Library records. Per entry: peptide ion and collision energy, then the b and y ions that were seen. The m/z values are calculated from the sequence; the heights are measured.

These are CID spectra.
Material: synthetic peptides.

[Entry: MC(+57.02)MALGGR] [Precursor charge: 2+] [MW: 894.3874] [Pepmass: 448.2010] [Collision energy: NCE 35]
175.119[200] y1
232.140[300] y2
289.162[2600] y3
292.078[5200] b2
382.681[1800] y7²⁺
402.246[2600] y4
423.119[1800] b3
473.283[3401] y5
494.156[1500] b4
604.324[9999] y6
607.240[1200] b5
664.262[200] b6
764.354[1999] y7

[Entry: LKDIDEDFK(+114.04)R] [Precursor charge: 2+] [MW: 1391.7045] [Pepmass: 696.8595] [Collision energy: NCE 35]
242.186[1300] b2
357.213[1700] b3
357.687[400] b6²⁺
404.701[300] y5²⁺
417.257[1000] y2
462.215[200] y6²⁺
470.297[1200] b4
488.735[100] b8²⁺
518.757[400] y7²⁺
564.325[4599] y3
576.270[600] y8²⁺
585.324[5297] b5
609.804[500] b9²⁺
640.318[6000] y9²⁺
679.352[7900] y4
714.367[600] b6
808.395[7900] y5
829.394[2500] b7
923.422[7201] y6
976.462[600] b8
1036.506[3300] y7
1151.533[9999] y8
1218.600[900] b9

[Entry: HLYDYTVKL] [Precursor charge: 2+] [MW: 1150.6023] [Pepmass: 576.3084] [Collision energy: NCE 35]
251.150[5297] b2
260.197[3501] y2
359.265[500] y3
397.179[200] b6²⁺
414.214[700] b3
460.313[500] y4
510.761[1999] b8²⁺
529.241[3401] b4
623.376[2800] y5
692.304[800] b5
738.403[900] y6
793.352[2099] b6
892.420[9999] b7
901.467[8998] y7
1014.551[2300] y8
1020.515[800] b8

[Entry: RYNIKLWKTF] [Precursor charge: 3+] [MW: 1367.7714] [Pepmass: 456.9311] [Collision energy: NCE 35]
166.086[2099] y1
267.134[1600] y2
320.172[200] b2
338.200[400] b5²⁺
347.700[1400] y5²⁺
395.229[3501] y3
411.747[800] y6²⁺
434.215[1899] b3
468.289[100] y7²⁺
487.782[800] b7²⁺
547.299[4799] b4
551.830[9999] b8²⁺
581.308[1899] y4
602.353[2700] b9²⁺
675.394[1999] b5
694.392[2400] y5
788.478[500] b6
822.487[300] y6
974.557[500] b7

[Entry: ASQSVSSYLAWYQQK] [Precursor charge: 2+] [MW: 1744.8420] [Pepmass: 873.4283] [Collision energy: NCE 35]
275.171[400] y2
374.167[300] b4
403.230[1899] y3
473.235[1100] b5
550.282[200] y8²⁺
560.267[300] b6
566.293[9999] y4
593.798[200] y9²⁺
637.314[100] y10²⁺
647.299[300] b7
730.364[200] y12²⁺
752.373[9701] y5
794.394[1200] y13²⁺
810.363[900] b8
823.410[7201] y6
837.910[300] y14²⁺
923.447[1800] b9
936.494[4499] y7
994.484[3401] b10
1099.557[2199] y8
1180.563[3601] b11
1186.589[2300] y9
1273.621[8197] y10
1343.627[2199] b12
1372.690[600] y11
1459.722[800] y12
1471.685[900] b13
1599.744[700] b14